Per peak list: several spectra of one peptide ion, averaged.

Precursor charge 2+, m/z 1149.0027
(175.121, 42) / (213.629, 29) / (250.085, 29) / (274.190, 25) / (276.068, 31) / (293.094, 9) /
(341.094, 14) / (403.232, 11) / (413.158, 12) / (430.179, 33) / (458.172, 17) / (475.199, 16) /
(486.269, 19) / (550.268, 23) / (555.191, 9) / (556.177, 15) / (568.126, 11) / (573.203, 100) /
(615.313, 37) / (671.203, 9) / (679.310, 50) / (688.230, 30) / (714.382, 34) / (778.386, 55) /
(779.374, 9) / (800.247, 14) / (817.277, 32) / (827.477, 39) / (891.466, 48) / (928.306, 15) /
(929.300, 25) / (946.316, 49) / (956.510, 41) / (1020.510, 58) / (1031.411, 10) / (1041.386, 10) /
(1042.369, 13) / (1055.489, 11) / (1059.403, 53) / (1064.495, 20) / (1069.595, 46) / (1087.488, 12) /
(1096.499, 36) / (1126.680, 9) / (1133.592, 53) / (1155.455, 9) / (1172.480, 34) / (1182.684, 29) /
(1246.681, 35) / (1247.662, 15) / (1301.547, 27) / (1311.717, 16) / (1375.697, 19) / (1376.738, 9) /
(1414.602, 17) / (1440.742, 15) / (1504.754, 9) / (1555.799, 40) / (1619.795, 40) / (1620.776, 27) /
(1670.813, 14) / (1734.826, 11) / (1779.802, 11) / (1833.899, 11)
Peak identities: y1+ (175.121), y2+ (274.190), y3+ (403.232), y4+ (550.268), y5+ (679.310), y6+ (778.386), y7+ (891.466), y8+ (1020.510), y9+ (1133.592), y10+ (1246.681), y11+ (1375.697), y12+ (1504.754), y13+ (1619.795), y14+ (1734.826), y15+ (1833.899), b2+ (276.068), y4-CH4SO+ (486.269), y5-CH4SO+ (615.313), y6-CH4SO+ (714.382), y7-CH4SO+ (827.477), y8-CH4SO+ (956.510), y9-CH4SO+ (1069.595), y10-CH4SO+ (1182.684), y11-CH4SO+ (1311.717), y13-CH4SO+ (1555.799), y14-CH4SO+ (1670.813), y13+ 13C (1620.776)
Candidate: C[+57.0215]DM[+57.0215]VDDEELLELVEM[+15.9949]EVR (95%)
PTMs: carbamidomethylation on C1, carbamidomethylation on M3 and oxidation on M15; Chemical formula: C93H153N23O38S3; Theoretical neutral mass: 2295.9909 Da; Matched intensity: 52%; Backbone bonds with an ion: 16 of 17; Order taken from the database: C1-D2

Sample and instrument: The material is from Escherichia coli. The method of fragmentation was HCD.